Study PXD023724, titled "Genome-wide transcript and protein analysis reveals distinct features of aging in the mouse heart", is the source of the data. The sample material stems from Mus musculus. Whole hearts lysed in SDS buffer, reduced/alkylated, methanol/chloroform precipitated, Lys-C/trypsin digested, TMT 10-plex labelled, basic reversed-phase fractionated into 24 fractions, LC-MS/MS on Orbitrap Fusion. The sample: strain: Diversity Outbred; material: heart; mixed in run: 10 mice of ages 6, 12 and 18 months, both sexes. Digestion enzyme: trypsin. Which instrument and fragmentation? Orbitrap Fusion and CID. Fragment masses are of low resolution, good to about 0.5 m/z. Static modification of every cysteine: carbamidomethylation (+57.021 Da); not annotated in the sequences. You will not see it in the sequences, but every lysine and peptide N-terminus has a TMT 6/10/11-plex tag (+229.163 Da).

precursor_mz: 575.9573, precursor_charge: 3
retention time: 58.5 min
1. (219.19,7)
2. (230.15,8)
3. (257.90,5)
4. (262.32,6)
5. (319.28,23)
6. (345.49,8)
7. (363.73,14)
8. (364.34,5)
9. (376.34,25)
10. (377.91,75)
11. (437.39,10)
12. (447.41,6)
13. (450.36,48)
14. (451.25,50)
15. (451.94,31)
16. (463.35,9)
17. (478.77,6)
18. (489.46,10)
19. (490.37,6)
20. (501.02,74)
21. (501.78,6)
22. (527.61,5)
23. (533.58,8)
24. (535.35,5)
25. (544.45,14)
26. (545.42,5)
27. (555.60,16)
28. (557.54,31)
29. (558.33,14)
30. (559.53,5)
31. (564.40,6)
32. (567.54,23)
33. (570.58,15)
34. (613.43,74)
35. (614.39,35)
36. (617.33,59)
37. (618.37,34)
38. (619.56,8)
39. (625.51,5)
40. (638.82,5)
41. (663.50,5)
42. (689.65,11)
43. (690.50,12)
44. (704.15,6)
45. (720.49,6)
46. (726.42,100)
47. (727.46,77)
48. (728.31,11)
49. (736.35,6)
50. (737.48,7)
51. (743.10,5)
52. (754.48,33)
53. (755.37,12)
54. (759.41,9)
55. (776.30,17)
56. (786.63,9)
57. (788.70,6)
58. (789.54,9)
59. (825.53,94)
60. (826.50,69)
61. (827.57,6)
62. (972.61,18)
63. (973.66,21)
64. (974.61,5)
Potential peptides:
  NTGDHFVLYMGSR [high]
Modified residues: only the fixed ones; Intensity explained: 58%; Observed mass: 1724.850 Da; Order taken from the database: N1-D4
Fragment matches: 726.42 -> y(6) | 825.53 -> y(7) | 377.91 -> b(5)^2 | 501.02 -> b(7)^2 | 613.43 -> y(5) | 617.33 -> b(4) | 451.25 -> b(6)^2 | 450.36 -> y(4) | 614.39 -> y(5) iso1 | 754.48 -> b(5) | 557.54 -> b(8)^2 | 319.28 -> y(3) | 972.61 -> y(8) | 776.30 -> b(12)^2 | 555.60 -> y(9)^2 | 363.73 -> y(6)^2 | 755.37 -> b(5) iso1 | 737.48 -> b(5)-17 | 262.32 -> y(2)